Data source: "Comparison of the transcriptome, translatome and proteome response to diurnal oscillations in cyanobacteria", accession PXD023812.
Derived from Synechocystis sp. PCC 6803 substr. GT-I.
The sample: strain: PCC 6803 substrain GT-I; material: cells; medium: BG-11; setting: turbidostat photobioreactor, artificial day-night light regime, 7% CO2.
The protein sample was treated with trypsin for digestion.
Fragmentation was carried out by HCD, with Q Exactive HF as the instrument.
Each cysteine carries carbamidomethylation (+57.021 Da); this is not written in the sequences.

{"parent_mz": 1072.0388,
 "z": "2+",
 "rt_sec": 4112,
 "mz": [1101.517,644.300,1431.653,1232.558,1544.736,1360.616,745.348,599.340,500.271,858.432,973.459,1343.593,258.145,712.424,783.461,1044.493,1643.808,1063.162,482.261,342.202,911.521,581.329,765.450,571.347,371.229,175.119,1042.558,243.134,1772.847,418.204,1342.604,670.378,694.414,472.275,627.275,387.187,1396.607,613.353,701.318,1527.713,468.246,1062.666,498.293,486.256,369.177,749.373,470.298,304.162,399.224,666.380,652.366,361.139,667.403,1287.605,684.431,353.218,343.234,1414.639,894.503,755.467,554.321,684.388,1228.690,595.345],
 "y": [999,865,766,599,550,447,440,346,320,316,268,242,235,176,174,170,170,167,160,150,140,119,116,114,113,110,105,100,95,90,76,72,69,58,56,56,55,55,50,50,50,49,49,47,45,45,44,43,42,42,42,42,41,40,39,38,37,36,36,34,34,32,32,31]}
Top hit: TGVLEVLAQMGADITPENER (confidence 99%)
Formula: C90H151N25O33S
Calculated mass: 2142.0627 Da
Intensity explained: 89%
Bonds covered: 16 of 19
Source protein: 3-phosphoshikimate 1-carboxyvinyltransferase (aroA, Q59975)
Measured neutral mass: 2142.063 Da
Order not shown by the fragments: T1-V3, P16-E17
Peak labels: 1101.517 (y10); 644.300 (y5); 1431.653 (y13); 1232.558 (y11); 1544.736 (y14); 1360.616 (y12); 745.348 (y6); 599.340 (b6); 500.271 (b5); 858.432 (y7); 973.459 (y8); 1343.593 (y12-NH3); 258.145 (b3); 712.424 (b7); 783.461 (b8); 1044.493 (y9); 1643.808 (y15); 482.261 (b5-H2O); 342.202 (int(VLE)); 911.521 (b9); 581.329 (b6-H2O); 765.450 (b8-H2O); 571.347 (a6); 371.229 (b4); 175.119 (y1); 1042.558 (b10); 243.134 (int(LE)); 1772.847 (y16); 418.204 (y3); 1342.604 (y12-H2O); 694.414 (b7-H2O); 472.275 (a5); 627.275 (y5-NH3); 1527.713 (y14-NH3); 304.162 (y2); 399.224 (int(GVLE)); 684.431 (a7); 353.218 (b4-H2O); 343.234 (a4); 1414.639 (y13-NH3); 755.467 (a8)